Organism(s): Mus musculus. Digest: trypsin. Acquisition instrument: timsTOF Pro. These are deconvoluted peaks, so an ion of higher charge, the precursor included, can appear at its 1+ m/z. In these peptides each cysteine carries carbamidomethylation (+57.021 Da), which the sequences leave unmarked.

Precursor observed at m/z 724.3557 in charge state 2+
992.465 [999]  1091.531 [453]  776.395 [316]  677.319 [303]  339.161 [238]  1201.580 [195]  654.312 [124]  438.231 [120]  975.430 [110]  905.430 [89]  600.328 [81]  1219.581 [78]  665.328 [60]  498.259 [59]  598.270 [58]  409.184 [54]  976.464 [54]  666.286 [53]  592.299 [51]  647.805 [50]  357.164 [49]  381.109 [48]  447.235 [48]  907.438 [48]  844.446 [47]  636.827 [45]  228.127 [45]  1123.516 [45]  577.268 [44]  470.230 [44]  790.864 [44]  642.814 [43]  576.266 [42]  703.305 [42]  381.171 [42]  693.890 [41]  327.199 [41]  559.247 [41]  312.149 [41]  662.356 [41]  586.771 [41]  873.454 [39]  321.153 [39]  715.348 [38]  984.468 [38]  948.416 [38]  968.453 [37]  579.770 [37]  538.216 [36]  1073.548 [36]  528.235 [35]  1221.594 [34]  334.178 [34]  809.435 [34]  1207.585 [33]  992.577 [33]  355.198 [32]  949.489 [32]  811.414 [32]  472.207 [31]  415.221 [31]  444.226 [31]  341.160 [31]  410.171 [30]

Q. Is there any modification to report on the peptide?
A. Negative.

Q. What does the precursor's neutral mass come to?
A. Subtract 1.00728 from the m/z and multiply the result by 2: 1446.697 Da.

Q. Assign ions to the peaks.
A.
327.199,int(VQV)
339.161,y6^2
415.221,int(VSEV)
438.231,b4-18
447.235,y4
559.247,y5-17
576.266,y5
654.312,b6-18
677.319,y6
715.348,precursor-18^2
776.395,y7
905.430,y8
975.430,y9-17
984.468,b9-17
992.465,y9
1091.531,y10
1201.580,y11-18
1219.581,y11

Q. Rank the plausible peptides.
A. EVQVSEVTENSAR
Probability: 99%

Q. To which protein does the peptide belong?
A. Collagen alpha-3(VI) chain (Col6a3, E9PWQ3), residues 3110 to 3122.

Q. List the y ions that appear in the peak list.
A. y4, y5, y6, y7, y8, y9, y10 and y11.